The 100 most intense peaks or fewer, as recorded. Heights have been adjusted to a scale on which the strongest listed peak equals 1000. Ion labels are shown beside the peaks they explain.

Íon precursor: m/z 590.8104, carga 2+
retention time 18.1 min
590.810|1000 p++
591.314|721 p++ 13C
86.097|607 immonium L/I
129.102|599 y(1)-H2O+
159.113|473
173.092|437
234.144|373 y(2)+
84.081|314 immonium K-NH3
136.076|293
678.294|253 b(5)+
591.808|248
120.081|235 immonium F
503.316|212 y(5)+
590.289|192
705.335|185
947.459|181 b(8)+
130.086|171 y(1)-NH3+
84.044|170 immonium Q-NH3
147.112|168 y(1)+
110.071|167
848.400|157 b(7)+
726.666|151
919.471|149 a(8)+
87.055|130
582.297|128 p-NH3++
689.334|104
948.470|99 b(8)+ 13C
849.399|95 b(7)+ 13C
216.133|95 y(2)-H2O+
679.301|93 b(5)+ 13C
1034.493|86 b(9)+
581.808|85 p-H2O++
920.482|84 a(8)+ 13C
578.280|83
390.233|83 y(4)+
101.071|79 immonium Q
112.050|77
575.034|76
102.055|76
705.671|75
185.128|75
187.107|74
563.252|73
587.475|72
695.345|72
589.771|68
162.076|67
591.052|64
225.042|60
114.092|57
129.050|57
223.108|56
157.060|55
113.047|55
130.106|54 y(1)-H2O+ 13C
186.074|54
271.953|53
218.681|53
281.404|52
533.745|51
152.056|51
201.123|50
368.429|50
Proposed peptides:
#1 RMFQDIGVSK (confidence 98%)
Elemental formula: C51H85N15O15S; Explained intensity: 61%; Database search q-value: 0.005; Observed mass: 1179.606 Da; Residues the ladder does not order: R1-D5

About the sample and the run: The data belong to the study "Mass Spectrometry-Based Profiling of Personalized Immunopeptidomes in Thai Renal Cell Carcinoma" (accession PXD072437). Species of origin: Homo sapiens. The sample: material: kidney tumour tissue; clinical group: renal cell carcinoma; extract: HLA class I immunopeptides (W6/32 immunoprecipitation); fraction: 2. No enzymatic digestion preceded the measurement of these peptides. The instrument was Q Exactive HF.